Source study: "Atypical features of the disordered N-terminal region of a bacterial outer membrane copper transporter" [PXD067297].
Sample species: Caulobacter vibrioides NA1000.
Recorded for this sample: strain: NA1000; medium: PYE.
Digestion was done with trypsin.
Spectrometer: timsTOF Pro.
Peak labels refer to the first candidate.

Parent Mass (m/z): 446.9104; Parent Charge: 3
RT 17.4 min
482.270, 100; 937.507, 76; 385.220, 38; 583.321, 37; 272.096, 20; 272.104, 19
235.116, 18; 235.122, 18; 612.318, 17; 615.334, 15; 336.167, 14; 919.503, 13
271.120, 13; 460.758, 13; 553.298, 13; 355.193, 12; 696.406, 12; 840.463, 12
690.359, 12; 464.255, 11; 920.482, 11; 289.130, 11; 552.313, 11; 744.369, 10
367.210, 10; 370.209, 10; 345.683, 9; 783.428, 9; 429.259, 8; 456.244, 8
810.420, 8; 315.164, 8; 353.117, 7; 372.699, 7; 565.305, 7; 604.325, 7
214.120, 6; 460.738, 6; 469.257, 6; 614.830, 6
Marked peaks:
* 385.22 = y3 +HTK
* 482.27 = y4 +P
* 583.32 = y5 +T
* 696.41 = y6 +I
* 783.43 = y7 +S
* 840.46 = y8 +G
* 937.51 = y9 +P
* 469.26 = y9^2
* 367.21 = y3-H2O
* 464.26 = y4-H2O
* 565.31 = y5-H2O
* 919.50 = y9-H2O
* 920.48 = y9-NH3
* 460.74 = y9-NH3^2
* 604.33 = y11-H2O^2
* 289.13 = int C[+57.0215]K
* 336.17 = int TPH
* 370.21 = int KPGS
* 456.24 = int PGSIT
* 553.30 = int PGSITP
Best hit: LC[+57.0215]KPGSITPHTK
Probability: 0.99
Precursor error: -2.4 ppm | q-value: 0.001 | Protein match: Elongation factor Tu (tufA, Q99QM0) | Residues: 295-306 | Taxon: Caulobacter vibrioides | Order not shown by the fragments: L1-K3, H10-K12